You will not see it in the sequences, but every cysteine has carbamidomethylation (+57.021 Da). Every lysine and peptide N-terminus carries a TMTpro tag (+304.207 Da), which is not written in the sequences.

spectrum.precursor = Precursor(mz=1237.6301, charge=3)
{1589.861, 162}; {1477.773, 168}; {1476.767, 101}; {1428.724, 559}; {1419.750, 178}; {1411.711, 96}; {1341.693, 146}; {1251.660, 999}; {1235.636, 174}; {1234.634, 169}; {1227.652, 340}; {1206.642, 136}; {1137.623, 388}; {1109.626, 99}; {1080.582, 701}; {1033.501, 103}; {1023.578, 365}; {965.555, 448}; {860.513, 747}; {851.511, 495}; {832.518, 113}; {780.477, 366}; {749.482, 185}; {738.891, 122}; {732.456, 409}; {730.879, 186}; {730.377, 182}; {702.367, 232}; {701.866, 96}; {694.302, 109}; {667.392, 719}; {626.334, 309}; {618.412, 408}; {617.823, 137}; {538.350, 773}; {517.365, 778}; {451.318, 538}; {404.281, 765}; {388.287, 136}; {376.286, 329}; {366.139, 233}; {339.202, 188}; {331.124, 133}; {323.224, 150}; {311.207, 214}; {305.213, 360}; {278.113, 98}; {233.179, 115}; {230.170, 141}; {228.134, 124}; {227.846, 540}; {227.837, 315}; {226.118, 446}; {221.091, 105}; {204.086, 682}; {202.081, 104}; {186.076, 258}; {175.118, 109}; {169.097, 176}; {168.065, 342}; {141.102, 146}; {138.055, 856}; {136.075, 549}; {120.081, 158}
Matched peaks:
  451.318 y1 +K
  538.350 y2 +S
  667.392 y3 +E
  780.477 y4 +L
  851.511 y5 +A
  965.555 y6 +N
  1080.582 y7 +N(deam)
  1227.652 y8 +F
  1341.693 y9 +N
  1428.724 y10 +S
  404.281 b1 +V
  517.365 b2 +I
  618.412 b3 +T
  732.456 b4 +N
  860.513 b5 +Q
  1023.578 b6 +Y
  1137.623 b7 +N
  1251.660 b8 +N
  1419.750 b10 +PA
  1476.767 b11 +G
  1589.861 b12 +L
  1234.634 b8-NH3
  376.286 a1
  832.518 a5
  1109.626 a7
  141.102 PA-CO internal
  169.097 PA internal
  202.081 SN internal
  226.118 PAG internal
  228.134 NI internal
  278.113 YN internal
  331.124 SEN internal
  339.202 PAGL internal
  120.081 immonium F
  136.075 immonium Y
  305.213 intact tag
  1235.636 b8-NH3 isotope
  1477.773 b11 isotope
Peptide candidates:
1. VITNQYNNPAGLYSSENISNFN(deam)NALESK | 90%
2. VITNQYNNPAGLYSSENISNFNN(deam)ALESK | 5%
The site of the modification is ambiguous.
Calculated monoisotopic mass: 3709.8721 Da
Intensity explained: 70%
Backbone bonds with an ion: 21 of 27
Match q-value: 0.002
Source protein: PDZ and LIM domain protein 1 (PDLIM1, O00151)
Organism: Homo sapiens
Residues the ladder does not order: P9-A10, Y13-I18

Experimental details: Origin (species): Homo sapiens. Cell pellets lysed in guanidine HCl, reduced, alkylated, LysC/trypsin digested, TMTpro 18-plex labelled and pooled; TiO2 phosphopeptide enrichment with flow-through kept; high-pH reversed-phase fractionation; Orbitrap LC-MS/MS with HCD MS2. Recorded for this sample: method: TMTpro 18-plex, Orbitrap HCD MS2. The proteins had been digested by trypsin. Fragmentation was carried out by HCD.